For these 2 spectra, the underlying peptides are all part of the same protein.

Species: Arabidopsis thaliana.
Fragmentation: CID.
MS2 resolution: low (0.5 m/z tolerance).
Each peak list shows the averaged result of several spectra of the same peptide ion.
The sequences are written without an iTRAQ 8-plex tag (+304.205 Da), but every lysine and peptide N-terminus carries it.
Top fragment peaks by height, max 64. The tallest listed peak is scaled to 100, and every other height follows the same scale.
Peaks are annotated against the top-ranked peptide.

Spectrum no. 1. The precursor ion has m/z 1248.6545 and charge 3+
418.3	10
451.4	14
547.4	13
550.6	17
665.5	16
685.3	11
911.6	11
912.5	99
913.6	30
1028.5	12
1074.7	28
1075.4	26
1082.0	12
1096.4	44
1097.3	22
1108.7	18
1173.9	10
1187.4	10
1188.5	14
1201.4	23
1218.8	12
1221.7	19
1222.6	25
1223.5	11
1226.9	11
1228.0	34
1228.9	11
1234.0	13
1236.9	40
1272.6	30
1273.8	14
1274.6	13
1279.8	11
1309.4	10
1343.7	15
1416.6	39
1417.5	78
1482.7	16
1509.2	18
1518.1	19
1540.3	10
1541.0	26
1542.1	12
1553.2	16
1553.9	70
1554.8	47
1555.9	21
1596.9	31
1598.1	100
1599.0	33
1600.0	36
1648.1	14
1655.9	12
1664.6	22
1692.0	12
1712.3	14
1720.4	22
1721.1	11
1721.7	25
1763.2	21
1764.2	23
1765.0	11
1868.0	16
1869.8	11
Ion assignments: 451.4 y1+, 550.6 y2+, 665.5 y3+, 1272.6 y8+, 1343.7 y9+, 1553.9 y11+, 1188.5 y18++, 1416.6 y22++, 1518.1 y24++, 418.3 b1+, 547.4 b2+, 912.5 b5+, 1108.7 b7+, 1221.7 b8+, 1596.9 b11+, 1868.0 b14+, 1096.4 b16++, 1201.4 b18++, 1236.9 b19++, 1482.7 b23++, 1540.3 b24++, 1598.1 b25++, 1228.0 b19-H2O++, 1074.7 y6+ or y16++, 913.6 b5+ iso1, 1273.8 y8+ iso1, 1554.8 y11+ iso1
Potential peptides:
- IEYSDPVLFLDTGIWHPLAPTMYDDVK, 0.99

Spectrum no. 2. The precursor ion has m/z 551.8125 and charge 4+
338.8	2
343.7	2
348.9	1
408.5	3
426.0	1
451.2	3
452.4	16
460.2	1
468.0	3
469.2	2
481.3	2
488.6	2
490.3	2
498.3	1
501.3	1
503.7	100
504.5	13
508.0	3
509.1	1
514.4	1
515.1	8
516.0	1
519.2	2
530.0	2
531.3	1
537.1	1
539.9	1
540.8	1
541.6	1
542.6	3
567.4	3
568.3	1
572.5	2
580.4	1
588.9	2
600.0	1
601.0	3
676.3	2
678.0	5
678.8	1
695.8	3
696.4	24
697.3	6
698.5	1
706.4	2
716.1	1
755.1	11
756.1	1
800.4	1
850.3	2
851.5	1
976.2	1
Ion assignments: 451.2 y1+, 601.0 y8++, 678.0 y10++, 452.4 y10+++, 755.1 y12++, 503.7 y12+++, 468.0 b1+, 567.4 b2+, 696.4 b3+, 850.3 b5+, 568.3 b2+ iso1, 697.3 b3+ iso1
Potential peptides:
- YVEPGPGGDPIRNPK, 0.99

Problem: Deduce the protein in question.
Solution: Magnesium-chelatase subunit ChlH, chloroplastic (CHLH, Q9FNB0).

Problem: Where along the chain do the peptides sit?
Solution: IEYSDPVLFLDTGIWHPLAPTMYDDVK (274-300), YVEPGPGGDPIRNPK (966-980).

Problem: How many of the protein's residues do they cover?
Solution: That is 42 of 1381 residues, so 3%.